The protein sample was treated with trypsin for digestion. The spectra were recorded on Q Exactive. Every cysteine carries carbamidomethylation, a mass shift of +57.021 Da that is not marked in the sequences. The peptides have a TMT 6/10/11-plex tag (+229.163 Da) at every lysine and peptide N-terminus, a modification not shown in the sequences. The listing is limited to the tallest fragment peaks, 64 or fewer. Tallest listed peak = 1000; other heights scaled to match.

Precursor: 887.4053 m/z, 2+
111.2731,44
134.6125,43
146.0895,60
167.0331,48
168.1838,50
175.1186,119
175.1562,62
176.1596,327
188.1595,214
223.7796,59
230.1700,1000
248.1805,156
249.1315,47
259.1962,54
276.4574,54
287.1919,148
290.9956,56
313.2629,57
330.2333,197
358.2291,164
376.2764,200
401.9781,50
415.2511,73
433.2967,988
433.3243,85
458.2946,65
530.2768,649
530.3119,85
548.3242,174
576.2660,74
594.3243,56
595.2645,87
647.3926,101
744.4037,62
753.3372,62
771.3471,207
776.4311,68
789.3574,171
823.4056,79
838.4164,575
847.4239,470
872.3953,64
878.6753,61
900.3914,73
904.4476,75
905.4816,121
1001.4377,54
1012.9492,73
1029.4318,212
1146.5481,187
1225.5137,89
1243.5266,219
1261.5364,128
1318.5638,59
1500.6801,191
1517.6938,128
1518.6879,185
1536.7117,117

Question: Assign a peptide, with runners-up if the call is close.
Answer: GAGDGS[Phospho]DEEVDGK 0.99

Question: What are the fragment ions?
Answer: 376.2764 y1, 433.2967 y2, 548.3242 y3, 647.3926 y4, 776.4311 y5, 905.4816 y6, 287.1919 b1, 358.2291 b2, 415.2511 b3, 530.2768 b4, 530.3119 y3-H2O, 1146.5481 y9-H3PO4, 771.3471 b7-H3PO4, 900.3914 b8-H3PO4, 1029.4318 b9-H3PO4, 1243.5266 b11-H3PO4, 259.1962 a1, 330.2333 a2, 838.4164 parent-H3PO4++, 230.1700 tag ion